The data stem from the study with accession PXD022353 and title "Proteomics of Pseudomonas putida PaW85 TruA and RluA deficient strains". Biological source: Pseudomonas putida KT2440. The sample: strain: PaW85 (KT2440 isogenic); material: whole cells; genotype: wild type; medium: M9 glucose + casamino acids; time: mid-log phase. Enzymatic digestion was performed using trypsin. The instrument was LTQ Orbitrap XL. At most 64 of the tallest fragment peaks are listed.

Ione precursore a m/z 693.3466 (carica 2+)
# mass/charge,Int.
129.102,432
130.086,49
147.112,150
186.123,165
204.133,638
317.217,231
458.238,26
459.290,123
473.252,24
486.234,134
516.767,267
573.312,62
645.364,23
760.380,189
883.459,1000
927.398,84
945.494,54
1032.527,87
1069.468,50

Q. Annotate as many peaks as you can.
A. [(147.112, "y(1) +K"), (204.133, "y(2) +G"), (317.217, "y(3) +L"), (459.290, "y(5) +AA"), (760.380, "y(8) +DAD"), (945.494, "y(10) +GK"), (473.252, "y(10)(2+)"), (1032.527, "y(11) +S"), (516.767, "y(11)(2+)"), (573.312, "y(12)(2+) +I"), (927.398, "b(9)"), (1069.468, "b(11) +AA"), (129.102, "y(1)-18"), (130.086, "y(1)-17"), (186.123, "y(2)-18")]

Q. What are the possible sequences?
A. (pyro)-QEISGKDADAALGK
ID confidence: very strong

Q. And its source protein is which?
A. Serine hydroxymethyltransferase 2 (glyA2, Q88Q27), residues 325 to 338.